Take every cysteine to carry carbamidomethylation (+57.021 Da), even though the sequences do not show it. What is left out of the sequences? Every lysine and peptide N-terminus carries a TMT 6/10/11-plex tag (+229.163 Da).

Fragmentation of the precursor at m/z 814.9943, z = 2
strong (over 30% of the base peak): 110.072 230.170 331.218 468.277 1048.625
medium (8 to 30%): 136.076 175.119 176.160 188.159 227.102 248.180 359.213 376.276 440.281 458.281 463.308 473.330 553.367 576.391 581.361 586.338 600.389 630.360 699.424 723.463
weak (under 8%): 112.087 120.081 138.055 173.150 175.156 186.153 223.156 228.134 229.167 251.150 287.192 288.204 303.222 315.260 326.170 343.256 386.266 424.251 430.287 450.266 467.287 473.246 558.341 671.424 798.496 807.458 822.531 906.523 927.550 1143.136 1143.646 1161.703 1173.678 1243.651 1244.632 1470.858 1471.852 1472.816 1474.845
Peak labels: cleaved tag = 230.17, y7 = 1048.63, b2 = 468.28, immonium H = 110.07, b1 = 331.22, b3 = 581.36, y1 = 376.28, a2 = 440.28, y2 = 463.31, a3 = 553.37, internal PE = 227.10, y4 = 723.46, y3 = 576.39, internal PEV = 326.17, a1 = 303.22, b2-H2O = 450.27, internal HL-CO = 223.16, internal HL = 251.15, y8 = 1161.70, b6 = 906.52, y5 = 822.53, immonium F = 120.08, b5 = 807.46, y6-H2O^2+ = 467.29
Proposed sequence: THLPEVFLSK (confidence 99%)
Mods: only the fixed ones; Chemical formula: C71[13C]8H127N15[15N]2O19; Monoisotopic mass: 1627.9703 Da; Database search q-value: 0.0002; Protein: Vitamin D-binding protein (GC, A0A8P0TJY2); Position in protein: 371-380; Species: Canis lupus; Neutral mass: 1627.974 Da; Order taken from the database: P4-E5

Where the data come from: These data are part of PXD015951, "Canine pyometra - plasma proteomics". The sample was prepared from Canis lupus familiaris. Lithium-heparin plasma; BCA, reduction (DTT), alkylation (IAA), acetone precipitation, trypsin digestion; TMT sixplex labelling with pooled internal standard at 126; nanoLC C18 50 cm, 120 min gradient; Q Exactive Plus DDA Top8 positive mode, HCD. Sample conditions: material: blood plasma. The digest was prepared with trypsin. Instrument used: Q Exactive Plus.